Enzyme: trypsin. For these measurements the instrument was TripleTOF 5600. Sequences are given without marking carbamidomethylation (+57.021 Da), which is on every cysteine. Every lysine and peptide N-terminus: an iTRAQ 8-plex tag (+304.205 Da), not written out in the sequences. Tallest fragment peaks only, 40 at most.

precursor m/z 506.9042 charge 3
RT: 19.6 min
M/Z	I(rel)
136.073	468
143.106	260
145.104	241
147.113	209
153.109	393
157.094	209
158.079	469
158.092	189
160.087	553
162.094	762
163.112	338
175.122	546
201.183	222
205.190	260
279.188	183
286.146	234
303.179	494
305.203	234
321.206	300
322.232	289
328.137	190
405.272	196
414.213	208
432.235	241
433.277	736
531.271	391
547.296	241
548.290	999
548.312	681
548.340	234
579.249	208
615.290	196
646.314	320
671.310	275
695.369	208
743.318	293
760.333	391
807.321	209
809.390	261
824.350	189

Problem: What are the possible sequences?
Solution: QDFNMM(+15.99)EQR
P(correct): 0.95
Other candidates: QDFNM(+15.99)MEQR (0.05)
Positional isomers that this scan does not fully resolve.

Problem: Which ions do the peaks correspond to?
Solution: 158.092 = y1-NH3+, 175.122 = y1+, 286.146 = y2-NH3+, 303.179 = y2+, 405.272 = a1+, 414.213 = y3-H2O+, 433.277 = b1+, 531.271 = b2-NH3+, 548.290 = b2+, 579.249 = y4+, 695.369 = b3+, 807.321 = y6-NH3+, 824.350 = y6+

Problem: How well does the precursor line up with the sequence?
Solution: The expected m/z is 506.9043, making the error -0.1 ppm.

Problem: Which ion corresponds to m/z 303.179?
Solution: At m/z 303.179 the ion is y2+, which denotes the last 2 residues (QR), charge 1+.

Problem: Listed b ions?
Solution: b1, b2 and b3.

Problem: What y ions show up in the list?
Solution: y1, y2, y4 and y6.